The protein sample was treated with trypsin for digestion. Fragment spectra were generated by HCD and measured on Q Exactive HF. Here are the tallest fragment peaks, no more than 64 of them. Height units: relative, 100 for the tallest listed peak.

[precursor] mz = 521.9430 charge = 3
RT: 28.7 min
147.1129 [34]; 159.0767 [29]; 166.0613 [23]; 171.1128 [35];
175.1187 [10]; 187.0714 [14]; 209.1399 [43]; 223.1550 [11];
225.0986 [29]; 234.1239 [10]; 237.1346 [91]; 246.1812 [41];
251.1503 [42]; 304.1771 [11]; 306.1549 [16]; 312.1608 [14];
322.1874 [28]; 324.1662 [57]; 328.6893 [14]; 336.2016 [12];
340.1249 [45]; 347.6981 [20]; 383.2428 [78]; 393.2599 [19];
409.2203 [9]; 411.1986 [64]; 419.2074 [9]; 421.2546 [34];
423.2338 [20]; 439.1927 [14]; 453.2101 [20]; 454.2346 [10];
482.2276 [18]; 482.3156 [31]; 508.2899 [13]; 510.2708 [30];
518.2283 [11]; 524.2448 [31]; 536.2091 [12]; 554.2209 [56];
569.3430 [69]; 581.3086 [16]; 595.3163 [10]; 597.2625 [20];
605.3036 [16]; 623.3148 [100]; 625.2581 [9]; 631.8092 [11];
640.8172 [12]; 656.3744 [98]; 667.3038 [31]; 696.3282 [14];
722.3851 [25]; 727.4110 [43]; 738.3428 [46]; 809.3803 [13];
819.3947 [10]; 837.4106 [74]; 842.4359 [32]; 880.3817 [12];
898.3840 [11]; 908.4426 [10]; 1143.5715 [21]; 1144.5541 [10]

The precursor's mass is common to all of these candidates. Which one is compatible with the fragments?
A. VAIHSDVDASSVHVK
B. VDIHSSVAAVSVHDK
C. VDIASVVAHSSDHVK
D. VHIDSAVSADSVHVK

(A)
The matched b and y ions number 20 for A, 1 for B, 4 for C and 10 for D.

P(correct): 99%
Assigned peaks:
  147.11 y1
  159.08 AS internal
  171.11 b2
  187.07 DA internal
  209.14 VH-CO internal
  223.16 IH-CO internal
  225.10 HS internal
  237.13 VH internal
  246.18 y2
  251.15 IH internal
  306.15 SVH-H2O internal
  312.16 b6²⁺
  322.19 AIH internal
  324.17 SVH internal
  328.69 y6²⁺
  336.20 VHV internal
  340.12 HSD internal
  383.24 y3
  393.26 a4
  409.22 AIHS internal
  411.20 SSVH internal
  419.21 b8²⁺
  421.25 b4
  423.23 SVHV internal
  439.19 HSDV internal
  453.21 IHSD internal
  482.32 y4
  508.29 b5
  569.34 y5
  595.32 a6
  605.30 b6-H2O
  623.31 b6
  631.81 y12-H2O²⁺
  640.82 y12²⁺
  656.37 y6
  722.39 b7
  727.41 y7
  819.39 b8-H2O
  837.41 b8
  842.44 y8
  908.44 b9
  1143.57 y11